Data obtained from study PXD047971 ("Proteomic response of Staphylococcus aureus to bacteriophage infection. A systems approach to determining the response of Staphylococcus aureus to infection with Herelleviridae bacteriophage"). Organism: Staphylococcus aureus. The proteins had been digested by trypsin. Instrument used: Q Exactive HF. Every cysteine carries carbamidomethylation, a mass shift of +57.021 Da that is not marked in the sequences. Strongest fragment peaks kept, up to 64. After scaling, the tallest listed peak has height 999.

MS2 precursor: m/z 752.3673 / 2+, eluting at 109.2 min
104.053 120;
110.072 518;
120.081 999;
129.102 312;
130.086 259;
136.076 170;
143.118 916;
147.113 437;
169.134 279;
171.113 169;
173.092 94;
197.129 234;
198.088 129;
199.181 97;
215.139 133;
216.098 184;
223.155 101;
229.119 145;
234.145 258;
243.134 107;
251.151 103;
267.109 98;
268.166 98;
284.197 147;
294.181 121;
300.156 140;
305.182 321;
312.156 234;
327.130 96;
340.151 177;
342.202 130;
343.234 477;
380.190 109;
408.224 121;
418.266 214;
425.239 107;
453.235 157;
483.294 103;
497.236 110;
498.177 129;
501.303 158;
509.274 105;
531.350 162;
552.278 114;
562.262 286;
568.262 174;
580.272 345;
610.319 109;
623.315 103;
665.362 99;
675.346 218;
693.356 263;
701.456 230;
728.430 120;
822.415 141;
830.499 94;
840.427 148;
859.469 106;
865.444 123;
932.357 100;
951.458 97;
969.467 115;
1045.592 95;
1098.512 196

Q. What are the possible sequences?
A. (pyro)-QDILDAIENTNFK
Probability correct: 99%
Competing matches: none close

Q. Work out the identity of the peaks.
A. y1 at 147.113; y2 at 294.181; y3 at 408.224; y4 at 509.274; y5 at 623.315; y7 at 865.444; b3 at 340.151; b4 at 453.235; b5 at 568.262; y1-H2O at 129.102; y1-NH3 at 130.086; a3 at 312.156; a4 at 425.239; internal LDA at 300.156; internal DIL at 342.202; immonium F at 120.081
Likely also present: EAIEHIFEELGGTEGLLIASK/3 at m/z 752.73, with y2 at 234.145; y3 at 305.182; y4 at 418.266; y5 at 531.350; b5 at 580.272; b6 at 693.356; y7 at 701.456; y8 at 830.499; b7 at 840.427; b8 at 969.467; y11 at 1045.592; b9 at 1098.512